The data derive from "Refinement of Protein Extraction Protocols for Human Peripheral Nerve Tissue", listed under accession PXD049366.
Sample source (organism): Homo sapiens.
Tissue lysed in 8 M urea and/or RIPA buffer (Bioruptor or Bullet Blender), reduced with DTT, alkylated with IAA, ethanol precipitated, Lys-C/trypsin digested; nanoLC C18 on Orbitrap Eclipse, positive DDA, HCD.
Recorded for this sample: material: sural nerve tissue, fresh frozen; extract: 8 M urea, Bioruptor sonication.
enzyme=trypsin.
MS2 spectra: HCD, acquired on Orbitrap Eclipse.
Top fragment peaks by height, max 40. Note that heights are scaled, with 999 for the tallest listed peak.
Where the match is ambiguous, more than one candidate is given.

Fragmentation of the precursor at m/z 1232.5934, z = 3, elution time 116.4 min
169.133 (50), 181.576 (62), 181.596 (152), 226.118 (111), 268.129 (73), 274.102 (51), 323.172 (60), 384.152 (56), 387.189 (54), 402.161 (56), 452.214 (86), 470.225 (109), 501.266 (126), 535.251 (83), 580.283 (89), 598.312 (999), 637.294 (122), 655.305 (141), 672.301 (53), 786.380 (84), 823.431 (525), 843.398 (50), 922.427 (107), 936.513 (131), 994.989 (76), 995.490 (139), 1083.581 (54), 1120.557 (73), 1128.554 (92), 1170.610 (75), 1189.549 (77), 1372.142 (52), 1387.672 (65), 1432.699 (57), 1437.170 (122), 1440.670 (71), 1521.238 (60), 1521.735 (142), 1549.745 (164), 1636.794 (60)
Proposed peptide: TGDAGPVGPP[+15.9949]GPP[+15.9949]GPPGPP[+15.9949]GPPSAGFDFSFLPQPPQEK
Estimated probability: 30%
Could also be: n/a
Measured neutral mass: 3694.758 Da
Labelled peaks:
ion	m/z
y4	501.266
y5 +P	598.312
y7 +PQ	823.431
y8 +L	936.513
y9 +F	1083.581
y10 +S	1170.610
y12 +DF	1432.699
y14 +GF	1636.794
y18++	994.989
y21++ +PP[+15.9949]G	1128.554
y27++	1387.672
y30++ +PP[+15.9949]G	1521.238
y31++ +G	1549.745
b3 +TGD	274.102
b5 +AG	402.161
b8 +PVG	655.305
b11 +PP[+15.9949]G	922.427
b14 +PP[+15.9949]G	1189.549
b17 +PPG	1440.670
y3-NH3	387.189
b5-H2O	384.152
b8-H2O	637.294
int(PQ)	226.118
int(GPP[+15.9949])	268.129
int(PQP)	323.172
int(PPQE)	452.214
int(PP[+15.9949]GPP[+15.9949]G)	535.251
y18++ isotope	995.490
y30++ isotope	1521.735